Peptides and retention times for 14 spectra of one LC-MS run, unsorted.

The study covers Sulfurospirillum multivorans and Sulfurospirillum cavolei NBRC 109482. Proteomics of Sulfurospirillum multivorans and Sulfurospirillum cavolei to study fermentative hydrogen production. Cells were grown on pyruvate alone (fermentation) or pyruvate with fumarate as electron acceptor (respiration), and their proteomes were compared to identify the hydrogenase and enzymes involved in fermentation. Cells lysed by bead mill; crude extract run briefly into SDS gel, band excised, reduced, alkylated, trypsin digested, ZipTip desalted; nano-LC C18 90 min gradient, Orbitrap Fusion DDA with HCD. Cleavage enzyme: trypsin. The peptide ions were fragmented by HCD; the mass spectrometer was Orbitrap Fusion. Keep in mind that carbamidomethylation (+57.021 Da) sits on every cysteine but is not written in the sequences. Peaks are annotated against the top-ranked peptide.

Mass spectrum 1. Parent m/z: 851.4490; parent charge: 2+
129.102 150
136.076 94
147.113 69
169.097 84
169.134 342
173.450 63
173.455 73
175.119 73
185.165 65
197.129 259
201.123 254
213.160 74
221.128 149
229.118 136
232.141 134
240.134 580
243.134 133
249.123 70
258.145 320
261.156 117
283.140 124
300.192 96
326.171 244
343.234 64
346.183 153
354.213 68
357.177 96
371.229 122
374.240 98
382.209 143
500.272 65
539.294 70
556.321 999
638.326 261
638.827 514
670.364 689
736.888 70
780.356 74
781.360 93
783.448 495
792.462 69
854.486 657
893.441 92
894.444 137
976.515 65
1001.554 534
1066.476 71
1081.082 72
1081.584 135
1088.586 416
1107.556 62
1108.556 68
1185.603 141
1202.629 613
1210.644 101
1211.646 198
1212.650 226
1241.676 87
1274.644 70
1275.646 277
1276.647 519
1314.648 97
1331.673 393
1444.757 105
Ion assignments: 175.12 y1; 232.14 y2; 346.18 y3; 556.32 y5; 670.36 y6; 783.45 y7; 854.49 y8; 1001.55 y9; 1088.59 y10; 1202.63 y11; 1331.67 y12; 1444.76 y13; 258.15 b3; 371.23 b4; 500.27 b5; 539.29 y5-NH3; 1185.60 y11-NH3; 1314.65 y12-NH3; 240.13 b3-H2O; 343.23 a4; 185.17 internal VL-CO; 213.16 internal VL; 243.13 internal LE; 300.19 internal SVL; 357.18 internal LEN; 382.21 internal PLNG
Leading candidate: ASVLENSFALNPLNGR (0.99)
Likely co-fragmented peptide: DIPVPANVIIM[Oxidation]DETR, 2+, precursor 849.94. Ions: 229.12 b2; 326.17 b3; 780.36 y6; 893.44 y7; 1274.64 y11
Retention time: 66.2 min

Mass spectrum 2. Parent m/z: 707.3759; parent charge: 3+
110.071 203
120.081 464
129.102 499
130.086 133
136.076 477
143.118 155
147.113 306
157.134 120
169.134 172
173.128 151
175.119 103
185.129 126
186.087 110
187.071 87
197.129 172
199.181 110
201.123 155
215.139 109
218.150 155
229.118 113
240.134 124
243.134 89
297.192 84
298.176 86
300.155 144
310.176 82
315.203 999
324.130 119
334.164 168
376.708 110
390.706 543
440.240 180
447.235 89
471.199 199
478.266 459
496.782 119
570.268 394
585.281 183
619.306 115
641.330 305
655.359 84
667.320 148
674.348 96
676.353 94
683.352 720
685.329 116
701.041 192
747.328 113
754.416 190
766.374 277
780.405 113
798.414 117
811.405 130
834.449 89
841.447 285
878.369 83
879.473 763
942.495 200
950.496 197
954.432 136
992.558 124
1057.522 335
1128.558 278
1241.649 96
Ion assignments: 147.11 y1; 218.15 y2; 315.20 y3; 478.27 y4; 641.33 y5; 754.42 y6; 841.45 y7; 942.50 y8; 1057.52 y9; 1128.56 y10; 1241.65 y11; 187.07 b2; 324.13 b3; 471.20 b4; 570.27 b5; 683.35 b6; 780.41 b7; 390.71 b7(2+); 879.47 b8; 440.24 b8(2+); 992.56 b9; 496.78 b9(2+); 129.10 y1-H2O; 130.09 y1-NH3; 201.12 y2-NH3; 297.19 y3-H2O; 298.18 y3-NH3; 655.36 a6; 157.13 internal LA-CO; 169.13 internal PV-CO; 185.13 internal LA; 197.13 internal PV; 300.16 internal LAD; 110.07 immonium H; 120.08 immonium F; 136.08 immonium Y
Leading candidate: GEHFVLPVLADTSLYYPAK (0.99)
Retention time: 73.5 min

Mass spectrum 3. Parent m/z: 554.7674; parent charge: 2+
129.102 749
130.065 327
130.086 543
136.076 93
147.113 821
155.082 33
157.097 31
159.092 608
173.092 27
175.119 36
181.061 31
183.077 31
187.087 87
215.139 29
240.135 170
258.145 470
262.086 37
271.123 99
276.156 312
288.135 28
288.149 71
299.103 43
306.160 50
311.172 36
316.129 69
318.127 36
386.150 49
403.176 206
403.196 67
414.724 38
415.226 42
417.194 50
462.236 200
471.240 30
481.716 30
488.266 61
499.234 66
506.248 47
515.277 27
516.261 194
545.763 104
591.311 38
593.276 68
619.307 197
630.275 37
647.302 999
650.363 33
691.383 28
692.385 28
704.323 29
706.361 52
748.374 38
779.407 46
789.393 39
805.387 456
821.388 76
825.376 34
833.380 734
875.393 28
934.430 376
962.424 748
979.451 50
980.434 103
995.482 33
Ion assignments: 147.11 y1; 276.16 y2; 462.24 y3; 593.28 y4; 706.36 y5; 821.39 y6; 288.15 b2; 403.18 b3; 516.26 b4; 647.30 b5; 833.38 b6; 417.19 b6(2+); 962.42 b7; 481.72 b7(2+); 129.10 y1-H2O; 130.09 y1-NH3; 258.15 y2-H2O; 288.14 y4-H2O(2+); 271.12 b2-NH3; 386.15 b3-NH3; 499.23 b4-NH3; 630.28 b5-NH3; 488.27 a4; 619.31 a5; 805.39 a6; 934.43 a7; 545.76 parent-H2O(2+); 316.13 internal WE; 318.13 internal MW; 159.09 immonium W
Leading candidate: MRDIMWEK (0.99)
Retention time: 35.0 min

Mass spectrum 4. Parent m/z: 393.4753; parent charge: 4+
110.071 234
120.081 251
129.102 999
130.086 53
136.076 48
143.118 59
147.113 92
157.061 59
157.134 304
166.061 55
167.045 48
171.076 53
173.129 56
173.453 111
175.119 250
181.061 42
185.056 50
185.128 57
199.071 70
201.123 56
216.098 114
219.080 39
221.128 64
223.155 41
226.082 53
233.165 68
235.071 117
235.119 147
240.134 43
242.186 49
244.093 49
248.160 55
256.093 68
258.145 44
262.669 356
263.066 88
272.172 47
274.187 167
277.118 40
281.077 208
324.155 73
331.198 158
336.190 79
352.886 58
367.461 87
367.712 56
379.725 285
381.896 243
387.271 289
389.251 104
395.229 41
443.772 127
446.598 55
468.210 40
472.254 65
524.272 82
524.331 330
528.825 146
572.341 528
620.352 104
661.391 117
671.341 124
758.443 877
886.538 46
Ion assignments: 175.12 y1; 274.19 y2; 387.27 y3; 524.33 y4; 262.67 y4(2+); 661.39 y5; 331.20 y5(2+); 758.44 y6; 379.73 y6(2+); 886.54 y7; 443.77 y7(2+); 528.83 y9(2+); 352.89 y9(3+); 572.34 y10(2+); 381.90 y10(3+); 244.09 b2; 226.08 b2-H2O; 216.10 a2; 157.13 internal AI-CO; 173.13 internal IS-CO; 185.13 internal AI; 201.12 internal IS; 235.12 internal PH; 240.13 internal ISG-H2O; 242.19 internal LK; 258.15 internal ISG; 110.07 immonium H
Leading candidate: NEAISGLKPHHIVR (0.99)
Retention time: 40.3 min

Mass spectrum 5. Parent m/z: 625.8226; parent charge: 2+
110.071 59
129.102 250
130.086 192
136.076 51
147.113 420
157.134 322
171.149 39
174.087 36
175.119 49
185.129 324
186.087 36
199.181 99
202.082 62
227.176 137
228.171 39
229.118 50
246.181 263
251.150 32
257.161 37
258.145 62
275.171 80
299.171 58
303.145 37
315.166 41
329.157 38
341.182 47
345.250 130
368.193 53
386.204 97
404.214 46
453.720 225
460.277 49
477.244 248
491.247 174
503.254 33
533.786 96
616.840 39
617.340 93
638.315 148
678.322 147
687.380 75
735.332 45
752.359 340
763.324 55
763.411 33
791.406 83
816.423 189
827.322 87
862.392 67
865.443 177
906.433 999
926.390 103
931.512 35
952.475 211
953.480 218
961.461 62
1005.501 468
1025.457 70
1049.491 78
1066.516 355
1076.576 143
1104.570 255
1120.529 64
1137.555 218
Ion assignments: 147.11 y1; 275.17 y2; 404.21 y3; 491.25 y4; 638.32 y5; 752.36 y6; 865.44 y7; 952.48 y8; 1066.52 y9; 1137.56 y10; 185.13 b2; 299.17 b3; 386.20 b4; 129.10 y1-H2O; 130.09 y1-NH3; 257.16 y2-H2O; 258.15 y2-NH3; 735.33 y6-NH3; 1049.49 y9-NH3; 1120.53 y10-NH3; 368.19 b4-H2O; 157.13 a2; 315.17 internal NSL; 953.48 y8 M+1
Leading candidate: IANSLNFSEQK (0.99)
Likely co-fragmented peptide: YRDGSVIDVVK, 2+, precursor 625.84. Ions: 246.18 y2; 345.25 y3; 460.28 y4; 678.32 b6; 791.41 b7; 906.43 b8; 931.51 y9; 1005.50 b9; 1104.57 b10
Retention time: 35.0 min

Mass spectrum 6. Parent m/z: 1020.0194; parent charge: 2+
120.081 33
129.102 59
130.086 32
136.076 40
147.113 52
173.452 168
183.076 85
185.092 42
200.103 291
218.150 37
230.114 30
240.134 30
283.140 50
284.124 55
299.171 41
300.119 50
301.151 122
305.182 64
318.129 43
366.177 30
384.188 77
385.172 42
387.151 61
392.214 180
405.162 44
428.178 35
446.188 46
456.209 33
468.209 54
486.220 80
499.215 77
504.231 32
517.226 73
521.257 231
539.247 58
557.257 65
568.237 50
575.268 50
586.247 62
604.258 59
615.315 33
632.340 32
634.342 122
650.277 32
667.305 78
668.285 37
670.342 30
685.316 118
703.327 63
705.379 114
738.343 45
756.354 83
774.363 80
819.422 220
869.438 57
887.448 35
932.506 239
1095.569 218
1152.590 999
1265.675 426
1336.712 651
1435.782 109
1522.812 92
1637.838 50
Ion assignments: 147.11 y1; 218.15 y2; 305.18 y3; 392.21 y4; 521.26 y5; 634.34 y6; 705.38 y7; 819.42 y8; 932.51 y9; 1095.57 y10; 1152.59 y11; 1265.68 y12; 1336.71 y13; 1435.78 y14; 1522.81 y15; 1637.84 y16; 200.10 b2; 301.15 b3; 517.23 b5; 604.26 b6; 703.33 b7; 774.36 b8; 887.45 b9; 129.10 y1-H2O; 130.09 y1-NH3; 504.23 y5-NH3; 183.08 b2-NH3; 283.14 b3-H2O; 284.12 b3-NH3; 384.19 b4-H2O; 385.17 b4-NH3; 499.22 b5-H2O; 586.25 b6-H2O; 685.32 b7-H2O; 756.35 b8-H2O; 869.44 b9-H2O; 230.11 internal QT; 299.17 internal LNA; 300.12 internal TTD-H2O; 318.13 internal TTD; 405.16 internal TTDS; 446.19 internal QTTD; 136.08 immonium Y
Leading candidate: AQTTDSVALGYLNAIESSAK (0.99)
Retention time: 72.6 min

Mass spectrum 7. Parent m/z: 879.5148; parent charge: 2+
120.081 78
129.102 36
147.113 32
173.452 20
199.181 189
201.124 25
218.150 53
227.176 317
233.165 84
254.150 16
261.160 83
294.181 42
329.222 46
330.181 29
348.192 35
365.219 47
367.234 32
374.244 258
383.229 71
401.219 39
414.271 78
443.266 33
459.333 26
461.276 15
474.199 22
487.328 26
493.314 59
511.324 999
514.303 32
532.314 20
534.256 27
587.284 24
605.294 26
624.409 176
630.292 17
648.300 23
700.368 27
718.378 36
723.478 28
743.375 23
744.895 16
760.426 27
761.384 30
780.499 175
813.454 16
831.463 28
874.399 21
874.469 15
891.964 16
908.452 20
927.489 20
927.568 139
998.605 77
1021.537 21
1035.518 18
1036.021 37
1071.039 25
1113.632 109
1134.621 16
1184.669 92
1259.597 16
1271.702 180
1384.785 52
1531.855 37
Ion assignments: 147.11 y1; 218.15 y2; 414.27 y4; 511.32 y5; 624.41 y6; 723.48 y7; 780.50 y8; 927.57 y9; 998.61 y10; 1113.63 y11; 1184.67 y12; 1271.70 y13; 1384.79 y14; 1531.86 y15; 227.18 b2; 374.24 b3; 487.33 b4; 760.43 b7; 831.46 b8; 1134.62 b11; 129.10 y1-H2O; 201.12 y2-NH3; 813.45 b8-H2O; 199.18 a2; 459.33 a4; 233.17 internal IF-CO; 261.16 internal IF; 294.18 internal PPV; 330.18 internal FLS-H2O; 348.19 internal FLS; 365.22 internal PPVA; 367.23 internal GVLP; 461.28 internal IFLS; 120.08 immonium F
Leading candidate: IIFLSADAFGVLPPVAK (0.99)
Retention time: 84.8 min

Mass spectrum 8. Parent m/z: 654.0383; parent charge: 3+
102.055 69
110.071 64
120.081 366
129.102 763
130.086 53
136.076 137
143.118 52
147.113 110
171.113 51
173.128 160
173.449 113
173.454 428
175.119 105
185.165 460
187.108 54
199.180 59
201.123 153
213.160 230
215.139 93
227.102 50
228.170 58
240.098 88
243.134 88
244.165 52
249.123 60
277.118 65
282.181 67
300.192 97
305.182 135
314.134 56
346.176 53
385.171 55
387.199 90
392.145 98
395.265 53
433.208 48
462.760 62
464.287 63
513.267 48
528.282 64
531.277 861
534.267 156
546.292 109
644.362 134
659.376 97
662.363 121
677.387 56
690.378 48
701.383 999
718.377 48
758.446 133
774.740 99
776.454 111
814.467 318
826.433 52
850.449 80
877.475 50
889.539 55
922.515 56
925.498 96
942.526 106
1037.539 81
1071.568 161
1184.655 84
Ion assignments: 147.11 y1; 305.18 y3; 531.28 y5; 644.36 y6; 701.38 y7; 814.47 y8; 942.53 y9; 1071.57 y10; 1184.66 y11; 213.16 b2; 300.19 b3; 776.45 b7; 889.54 b8; 129.10 y1-H2O; 130.09 y1-NH3; 201.12 y2-NH3; 513.27 y5-H2O; 925.50 y9-NH3; 462.76 y9-H2O(2+); 282.18 b3-H2O; 395.27 b4-H2O; 758.45 b7-H2O; 185.17 a2; 143.12 internal IG-CO; 171.11 internal IG; 187.11 internal VS; 215.14 internal LE-CO; 227.10 internal PE; 243.13 internal LE; 314.13 internal PES; 385.17 internal PESA; 102.06 immonium E; 136.08 immonium Y
Leading candidate: IVSLYSLLEQIGLPESAK (0.99)
Retention time: 96.5 min

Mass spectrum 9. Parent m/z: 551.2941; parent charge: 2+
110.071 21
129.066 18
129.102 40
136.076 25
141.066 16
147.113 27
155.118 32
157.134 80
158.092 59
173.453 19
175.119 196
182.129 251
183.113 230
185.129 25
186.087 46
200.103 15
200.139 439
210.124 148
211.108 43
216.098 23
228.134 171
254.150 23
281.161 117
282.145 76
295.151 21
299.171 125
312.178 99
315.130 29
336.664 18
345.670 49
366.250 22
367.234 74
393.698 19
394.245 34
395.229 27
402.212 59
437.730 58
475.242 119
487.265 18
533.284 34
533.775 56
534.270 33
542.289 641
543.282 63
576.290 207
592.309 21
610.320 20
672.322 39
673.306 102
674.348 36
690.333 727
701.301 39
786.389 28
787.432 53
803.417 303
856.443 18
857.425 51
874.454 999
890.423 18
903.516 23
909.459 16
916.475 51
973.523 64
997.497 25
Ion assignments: 175.12 y1; 312.18 y2; 475.24 y3; 576.29 y4; 690.33 y5; 345.67 y5(2+); 803.42 y6; 402.21 y6(2+); 874.45 y7; 437.73 y7(2+); 973.52 y8; 487.27 y8(2+); 228.13 b2; 299.17 b3; 158.09 y1-NH3; 295.15 y2-NH3; 672.32 y5-H2O; 673.31 y5-NH3; 336.66 y5-H2O(2+); 786.39 y6-NH3; 393.70 y6-NH3(2+); 856.44 y7-H2O; 857.43 y7-NH3; 210.12 b2-H2O; 211.11 b2-NH3; 281.16 b3-H2O; 282.15 b3-NH3; 394.25 b4-H2O; 395.23 b4-NH3; 610.32 b6-NH3; 909.46 b8-H2O; 200.14 a2; 542.29 parent-H2O(2+); 157.13 internal AI-CO; 185.13 internal AI; 216.10 internal NT; 110.07 immonium H; 136.08 immonium Y
Leading candidate: QVAINTYHR (0.99)
Likely co-fragmented peptide: NAELNENAVK, 2+, precursor 551.28. Ions: 147.11 y1; 186.09 b2; 315.13 b3; 674.35 y6; 787.43 y7; 916.48 y8
Retention time: 21.5 min

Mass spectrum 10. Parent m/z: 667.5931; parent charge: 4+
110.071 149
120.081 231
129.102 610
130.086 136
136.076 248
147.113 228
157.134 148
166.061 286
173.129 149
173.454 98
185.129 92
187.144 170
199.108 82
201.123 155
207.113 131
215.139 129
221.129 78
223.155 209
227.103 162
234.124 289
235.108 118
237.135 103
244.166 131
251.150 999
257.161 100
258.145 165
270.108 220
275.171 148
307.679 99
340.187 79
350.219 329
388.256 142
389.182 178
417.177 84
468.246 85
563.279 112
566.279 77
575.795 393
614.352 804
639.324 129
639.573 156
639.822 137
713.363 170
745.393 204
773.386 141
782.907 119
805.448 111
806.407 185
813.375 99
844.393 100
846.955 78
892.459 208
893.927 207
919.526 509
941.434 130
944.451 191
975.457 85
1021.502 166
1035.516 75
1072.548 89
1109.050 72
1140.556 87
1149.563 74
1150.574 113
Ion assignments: 147.11 y1; 275.17 y2; 388.26 y3; 614.35 y5; 307.68 y5(2+); 745.39 y6; 892.46 y7; 1021.50 y8; 1149.56 y9; 782.91 y13(2+); 846.96 y14(2+); 1035.52 y17(2+); 1109.05 y18(2+); 773.39 y19(3+); 806.41 y20(3+); 639.32 y21(4+); 251.15 b2; 350.22 b3; 713.36 b6; 975.46 b8; 1140.56 b19(2+); 129.10 y1-H2O; 130.09 y1-NH3; 257.16 y2-H2O; 258.15 y2-NH3; 566.28 y9-H2O(2+); 1150.57 y19-H2O(2+); 223.16 a2; 173.13 internal VT-CO; 199.11 internal PE-CO; 201.12 internal VT; 227.10 internal PE; 237.14 internal HV; 340.19 internal PEI; 468.25 internal PEIQ; 110.07 immonium H; 120.08 immonium F; 639.57 y21(4+) M+1; 639.82 y21(4+) M+2
Leading candidate: LHVTFDFDKSTVKQEFMPEIQK (0.99)
Retention time: 63.7 min

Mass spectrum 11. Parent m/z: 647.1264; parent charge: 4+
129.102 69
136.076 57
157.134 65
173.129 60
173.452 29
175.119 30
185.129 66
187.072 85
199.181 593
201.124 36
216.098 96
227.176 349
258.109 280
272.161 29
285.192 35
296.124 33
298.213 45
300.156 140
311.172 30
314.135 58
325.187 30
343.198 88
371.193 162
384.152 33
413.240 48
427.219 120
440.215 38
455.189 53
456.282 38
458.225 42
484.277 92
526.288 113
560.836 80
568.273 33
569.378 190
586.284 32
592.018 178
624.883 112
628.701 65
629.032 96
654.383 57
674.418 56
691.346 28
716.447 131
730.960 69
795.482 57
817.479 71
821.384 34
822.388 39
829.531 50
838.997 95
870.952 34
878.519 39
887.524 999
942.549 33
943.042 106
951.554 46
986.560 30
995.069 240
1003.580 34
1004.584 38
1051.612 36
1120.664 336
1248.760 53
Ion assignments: 175.12 y1; 569.38 y5; 285.19 y5(2+); 716.45 y6; 829.53 y7; 1120.66 y10; 560.84 y10(2+); 1248.76 y11; 624.88 y11(2+); 674.42 y12(2+); 730.96 y13(2+); 795.48 y14(2+); 839.00 y15(2+); 887.52 y16(2+); 592.02 y16(3+); 951.55 y17(2+); 995.07 y18(2+); 1051.61 y19(2+); 227.18 b2; 298.21 b3; 413.24 b4; 484.28 b5; 878.52 y16-H2O(2+); 942.55 y17-H2O(2+); 943.04 y17-NH3(2+); 986.56 y18-NH3(2+); 199.18 a2; 456.28 a5; 157.13 internal LA-CO; 173.13 internal LS-CO; 185.13 internal LA; 187.07 internal AD; 201.12 internal LS; 216.10 internal SQ; 258.11 internal ADA; 272.16 internal ALS; 296.12 internal PSE-H2O; 300.16 internal LAD; 314.14 internal PSE; 371.19 internal LADA; 427.22 internal PSEL; 526.29 internal PSELV; 654.38 internal PSELVK
Leading candidate: ILADALSQPSELVKPGHIFPLIAR (0.99)
Retention time: 77.6 min

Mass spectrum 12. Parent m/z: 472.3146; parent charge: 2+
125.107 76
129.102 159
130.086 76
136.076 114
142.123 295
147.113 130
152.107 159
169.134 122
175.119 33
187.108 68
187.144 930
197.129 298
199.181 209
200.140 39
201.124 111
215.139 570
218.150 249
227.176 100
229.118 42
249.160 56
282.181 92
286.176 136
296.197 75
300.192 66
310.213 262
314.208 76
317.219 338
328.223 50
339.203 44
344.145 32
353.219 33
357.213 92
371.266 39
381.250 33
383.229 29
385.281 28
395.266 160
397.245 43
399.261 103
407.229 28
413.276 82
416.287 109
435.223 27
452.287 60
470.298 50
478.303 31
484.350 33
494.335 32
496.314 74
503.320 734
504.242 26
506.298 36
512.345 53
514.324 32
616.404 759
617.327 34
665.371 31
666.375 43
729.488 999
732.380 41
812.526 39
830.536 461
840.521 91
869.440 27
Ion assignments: 147.11 y1; 218.15 y2; 317.22 y3; 416.29 y4; 503.32 y5; 616.40 y6; 729.49 y7; 830.54 y8; 215.14 b2; 328.22 b3; 129.10 y1-H2O; 130.09 y1-NH3; 200.14 y2-H2O; 201.12 y2-NH3; 300.19 y3-NH3; 399.26 y4-NH3; 812.53 y8-H2O; 197.13 b2-H2O; 310.21 b3-H2O; 187.14 a2; 187.11 internal SV; 199.18 internal LI-CO; 227.18 internal LI; 286.18 internal SVV; 296.20 internal LIS-H2O; 314.21 internal LIS; 357.21 internal SVVA; 413.28 internal LISV
Leading candidate: LTLISVVAK (0.99)
Retention time: 51.1 min

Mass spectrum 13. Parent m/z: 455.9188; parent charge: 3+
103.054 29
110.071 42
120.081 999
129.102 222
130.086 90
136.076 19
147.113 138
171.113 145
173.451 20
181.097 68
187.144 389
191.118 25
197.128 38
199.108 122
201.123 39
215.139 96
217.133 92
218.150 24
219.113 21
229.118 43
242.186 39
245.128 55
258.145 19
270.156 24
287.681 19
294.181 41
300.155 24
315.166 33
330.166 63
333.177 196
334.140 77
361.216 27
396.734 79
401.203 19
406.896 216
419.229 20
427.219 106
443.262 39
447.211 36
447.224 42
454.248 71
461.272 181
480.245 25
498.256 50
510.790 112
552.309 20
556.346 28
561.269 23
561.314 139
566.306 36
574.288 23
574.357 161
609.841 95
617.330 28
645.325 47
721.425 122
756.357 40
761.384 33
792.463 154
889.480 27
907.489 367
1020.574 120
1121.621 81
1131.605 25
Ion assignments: 147.11 y1; 333.18 y3; 461.27 y4; 574.36 y5; 287.68 y5(2+); 721.43 y6; 361.22 y6(2+); 792.46 y7; 396.73 y7(2+); 907.49 y8; 454.25 y8(2+); 1020.57 y9; 510.79 y9(2+); 1121.62 y10; 561.31 y10(2+); 609.84 y11(2+); 406.90 y11(3+); 245.13 b2; 574.29 b5; 645.33 b6; 129.10 y1-H2O; 130.09 y1-NH3; 258.15 y2-H2O; 315.17 y3-H2O; 443.26 y4-H2O; 556.35 y5-H2O; 889.48 y8-H2O; 552.31 y10-H2O(2+); 217.13 a2; 617.33 a6; 171.11 internal PT-CO; 181.10 internal PT-H2O; 187.14 internal TL-CO; 191.12 internal AF-CO; 197.13 internal TL-H2O; 199.11 internal PT; 201.12 internal LD-CO; 215.14 internal TL; 219.11 internal AF; 229.12 internal LD; 242.19 internal LK; 300.16 internal LDA; 330.17 internal TLD; 334.14 internal DAF; 401.20 internal TLDA; 427.22 internal PTLD; 447.22 internal LDAF; 498.26 internal PTLDA; 120.08 immonium F
Leading candidate: FPTLDAFLKGEK (0.99)
Retention time: 62.2 min

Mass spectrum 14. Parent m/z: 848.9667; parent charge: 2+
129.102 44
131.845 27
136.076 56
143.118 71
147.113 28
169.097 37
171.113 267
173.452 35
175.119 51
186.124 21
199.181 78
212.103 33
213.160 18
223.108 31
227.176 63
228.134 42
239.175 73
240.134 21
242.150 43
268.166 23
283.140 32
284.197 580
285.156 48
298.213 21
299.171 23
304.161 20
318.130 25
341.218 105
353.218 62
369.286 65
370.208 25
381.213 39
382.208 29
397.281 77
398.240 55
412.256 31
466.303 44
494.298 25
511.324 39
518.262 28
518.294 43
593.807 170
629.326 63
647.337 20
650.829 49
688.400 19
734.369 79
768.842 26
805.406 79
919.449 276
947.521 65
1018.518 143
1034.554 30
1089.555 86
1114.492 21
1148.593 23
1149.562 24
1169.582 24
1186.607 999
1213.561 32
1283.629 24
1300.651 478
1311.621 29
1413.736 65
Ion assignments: 175.12 y1; 304.16 y2; 518.29 y4; 647.34 y5; 734.37 y6; 805.41 y7; 919.45 y8; 1018.52 y9; 1089.56 y10; 1186.61 y11; 593.81 y11(2+); 1300.65 y12; 650.83 y12(2+); 1413.74 y13; 171.11 b2; 284.20 b3; 397.28 b4; 511.32 b5; 629.33 y5-H2O; 1169.58 y11-NH3; 1283.63 y12-NH3; 494.30 b5-NH3; 143.12 a2; 369.29 a4; 169.10 internal PA; 199.18 internal LI-CO; 212.10 internal NP; 213.16 internal VL; 227.18 internal LI; 228.13 internal IN; 268.17 internal PAV; 283.14 internal NPA; 285.16 internal AVN; 318.13 internal SET; 341.22 internal LIN; 382.21 internal NPAV
Leading candidate: AVLINPAVNASETLER (0.99)
Retention time: 54.3 min